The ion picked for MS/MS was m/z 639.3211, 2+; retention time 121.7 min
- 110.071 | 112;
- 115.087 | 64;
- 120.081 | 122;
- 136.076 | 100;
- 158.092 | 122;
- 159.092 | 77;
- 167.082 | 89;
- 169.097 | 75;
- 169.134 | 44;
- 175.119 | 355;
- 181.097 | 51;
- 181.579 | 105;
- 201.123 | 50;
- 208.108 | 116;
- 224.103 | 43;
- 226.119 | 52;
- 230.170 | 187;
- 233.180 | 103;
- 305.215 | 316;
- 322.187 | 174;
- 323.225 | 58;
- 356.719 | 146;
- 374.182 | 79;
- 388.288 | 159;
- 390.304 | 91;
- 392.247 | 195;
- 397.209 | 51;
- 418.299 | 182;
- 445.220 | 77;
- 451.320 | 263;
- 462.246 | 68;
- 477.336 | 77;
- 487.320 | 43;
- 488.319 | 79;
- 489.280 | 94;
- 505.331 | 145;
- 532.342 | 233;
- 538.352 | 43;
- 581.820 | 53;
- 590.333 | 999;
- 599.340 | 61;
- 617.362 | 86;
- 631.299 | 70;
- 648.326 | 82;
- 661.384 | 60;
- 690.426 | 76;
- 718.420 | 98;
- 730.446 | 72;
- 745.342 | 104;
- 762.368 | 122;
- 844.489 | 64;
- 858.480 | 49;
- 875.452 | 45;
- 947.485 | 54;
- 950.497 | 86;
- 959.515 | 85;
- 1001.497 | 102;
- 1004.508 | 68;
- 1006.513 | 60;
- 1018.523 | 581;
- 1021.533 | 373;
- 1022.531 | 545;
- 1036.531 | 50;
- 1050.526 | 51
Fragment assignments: y1 +R = 175.119; y2 +F = 322.187; b1 +(tmtpro)-I = 418.299; b2 +N = 532.342; b3 +W = 718.420; y1-NH3 = 158.092; y4-H3PO4 = 462.246; y5-H3PO4 = 648.326; y6-H3PO4 = 762.368; b5-H3PO4 = 858.480; a1 = 390.304; a3 = 690.426; prec-H3PO4++ = 590.333; immonium F = 120.081; immonium W = 159.092; whole tag = 305.215
Candidate: (tmtpro)-INWAS(ph)FR [0.99]
Modifications: a TMTpro tag on the N-terminus and phosphorylation on S5
Formula: C50[13C]7H86N13[15N]2O16P
Backbone bonds with an ion: 5 of 6
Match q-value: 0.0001
Species: Homo sapiens
Order not shown by the fragments: A4-S5

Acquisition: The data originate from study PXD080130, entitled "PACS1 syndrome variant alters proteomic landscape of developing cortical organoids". Origin (species): Homo sapiens. Organoids were sonicated and digested with trypsin on S-Traps, then labelled in five TMTpro 16-plexes with a pooled reference channel. Peptides were split for high-pH reverse-phase fractionation (8 fractions) and Fe-NTA phosphopeptide enrichment (5 fractions), then analysed on an Orbitrap Fusion Lumos. Enzyme: trypsin. The spectra come from Orbitrap Fusion Lumos, and fragmentation was by HCD.